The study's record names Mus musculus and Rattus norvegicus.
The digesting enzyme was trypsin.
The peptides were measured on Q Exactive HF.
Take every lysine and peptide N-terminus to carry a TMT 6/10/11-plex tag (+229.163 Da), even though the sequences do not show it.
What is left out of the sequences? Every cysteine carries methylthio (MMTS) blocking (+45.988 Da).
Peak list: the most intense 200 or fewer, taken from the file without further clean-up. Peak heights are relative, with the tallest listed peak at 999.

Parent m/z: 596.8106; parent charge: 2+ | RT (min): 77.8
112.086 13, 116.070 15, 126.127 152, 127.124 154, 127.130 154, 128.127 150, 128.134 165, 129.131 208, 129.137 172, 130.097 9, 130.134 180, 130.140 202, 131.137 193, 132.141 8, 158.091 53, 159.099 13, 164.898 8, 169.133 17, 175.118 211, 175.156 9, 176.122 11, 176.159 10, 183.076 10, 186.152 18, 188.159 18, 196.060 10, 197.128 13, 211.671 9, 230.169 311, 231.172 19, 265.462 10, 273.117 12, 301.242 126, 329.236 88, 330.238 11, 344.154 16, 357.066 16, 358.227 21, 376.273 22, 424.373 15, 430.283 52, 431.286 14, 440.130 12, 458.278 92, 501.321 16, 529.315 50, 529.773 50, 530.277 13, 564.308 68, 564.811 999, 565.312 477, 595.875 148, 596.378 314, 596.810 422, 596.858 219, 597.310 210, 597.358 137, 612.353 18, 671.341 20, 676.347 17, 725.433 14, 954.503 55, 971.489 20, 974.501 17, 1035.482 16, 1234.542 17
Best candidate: VEAM(ox)LNDR
Reliability: almost certain
Modified residues: oxidation on M4; Chemical formula: C46[13C]4H86N13[15N]O17S; Calculated mass: 1191.6121 Da; Intensity explained: 80%; Bond coverage: 5 of 7; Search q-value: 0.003; Precursor neutral mass: 1191.607 Da; Stretches of unproven order: L5-D7
What each peak is:
175.118	y1
329.236	b1
458.278	b2
529.315	b3
676.347	b4
158.091	y1-NH3
273.117	y2-NH3
671.341	y6-CH4SO
612.353	b4-CH4SO
725.433	b5-CH4SO
954.503	b7-CH4SO
301.242	a1
430.283	a2
501.321	a3
564.811	precursor-CH4SO++
596.810	precursor++
112.086	imm R-NH3
230.169	intact tag
126.127	reporter ion
127.124	reporter ion
127.130	reporter ion
128.127	reporter ion
128.134	reporter ion
129.131	reporter ion
129.137	reporter ion
130.134	reporter ion
130.140	reporter ion
131.137	reporter ion
132.141	reporter ion M+1
176.122	y1 M+1
231.172	intact tag M+1
330.238	b1 M+1
431.286	a2 M+1
565.312	precursor-CH4SO++ M+1
597.310	precursor++ M+1